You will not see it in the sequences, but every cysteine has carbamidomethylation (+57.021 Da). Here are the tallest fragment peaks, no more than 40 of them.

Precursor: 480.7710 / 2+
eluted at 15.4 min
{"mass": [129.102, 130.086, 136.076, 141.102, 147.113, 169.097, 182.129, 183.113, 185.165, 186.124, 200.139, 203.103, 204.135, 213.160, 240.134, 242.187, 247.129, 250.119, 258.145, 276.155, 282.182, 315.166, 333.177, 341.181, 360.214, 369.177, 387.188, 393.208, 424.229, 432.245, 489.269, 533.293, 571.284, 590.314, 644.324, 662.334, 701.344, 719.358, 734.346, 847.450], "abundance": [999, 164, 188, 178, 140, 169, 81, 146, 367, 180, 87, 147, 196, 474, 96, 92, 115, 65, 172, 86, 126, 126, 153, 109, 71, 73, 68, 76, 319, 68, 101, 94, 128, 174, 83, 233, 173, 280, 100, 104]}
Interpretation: KLGESGEIK
Conf.: 0.55
Close rivals: KEAVTDGLK [0.35]; LKGESGEIK [0.05]
Measured neutral mass: 959.527 Da
Peak identities for the first candidate: 147.11 (y1); 533.29 (y5); 662.33 (y6); 719.36 (y7); 242.19 (b2); 258.15 (b5^2); 701.34 (b7); 129.10 (y1-H2O); 130.09 (y1-NH3); 644.32 (y6-H2O); 282.18 (b3-NH3); 387.19 (int LGES)

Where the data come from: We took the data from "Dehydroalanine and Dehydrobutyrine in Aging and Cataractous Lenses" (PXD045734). Sample from Homo sapiens. Conditions of this sample: material: lens fiber cells; extract: urea-insoluble fraction. Enzyme used for proteolysis: trypsin. Spectra from Q Exactive, fragmentation method HCD.